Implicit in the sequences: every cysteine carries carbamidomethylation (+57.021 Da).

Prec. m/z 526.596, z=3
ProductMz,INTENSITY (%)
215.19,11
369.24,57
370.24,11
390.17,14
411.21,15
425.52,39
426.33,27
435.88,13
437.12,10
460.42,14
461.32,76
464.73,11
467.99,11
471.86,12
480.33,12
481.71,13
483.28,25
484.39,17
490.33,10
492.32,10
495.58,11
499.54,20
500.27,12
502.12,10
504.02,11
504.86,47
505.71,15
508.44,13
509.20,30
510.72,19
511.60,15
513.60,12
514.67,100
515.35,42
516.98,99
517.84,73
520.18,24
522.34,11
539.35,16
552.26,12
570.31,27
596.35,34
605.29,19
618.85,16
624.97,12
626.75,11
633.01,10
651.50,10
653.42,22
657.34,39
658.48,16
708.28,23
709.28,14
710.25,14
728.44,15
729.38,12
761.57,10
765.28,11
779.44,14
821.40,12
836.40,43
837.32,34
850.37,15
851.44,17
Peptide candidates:
#1 M(ox)GAYLGVAAASSNPPR, 0.99
Modified residues: oxidation on M1 | Calculated mass: 1576.7668 Da | Matched intensity: 35% | Cleavages seen: 8 of 15 | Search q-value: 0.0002 | Organism: Ceratopteris richardii | Precursor neutral mass: 1576.766 Da | Residues the ladder does not order: M1-L5, G6-V7, P14-R16
Assigned peaks: 461.32: b10^2+; 369.24: y3; 504.86: b11^2+; 657.34: y6; 425.52: b9^2+; 596.35: b13-H2O^2+; 570.31: y5; 483.28: y4; 708.28: b7; 605.29: b13^2+; 658.48: y6 13C; 411.21: a4; 728.44: y7; 850.37: b9; 390.17: b8^2+; 779.44: b8; 435.88: y9^2+; 552.26: b5; 370.24: y3 13C

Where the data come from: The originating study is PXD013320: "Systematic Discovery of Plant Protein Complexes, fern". Source species: Ceratopteris richardii. Sample conditions: run type: fraction series; material: frond extract; extract: native extract, size exclusion chromatography. Enzymatic digestion was performed using trypsin. Data acquired on Orbitrap Fusion. Fragment tolerance: 0.5 m/z.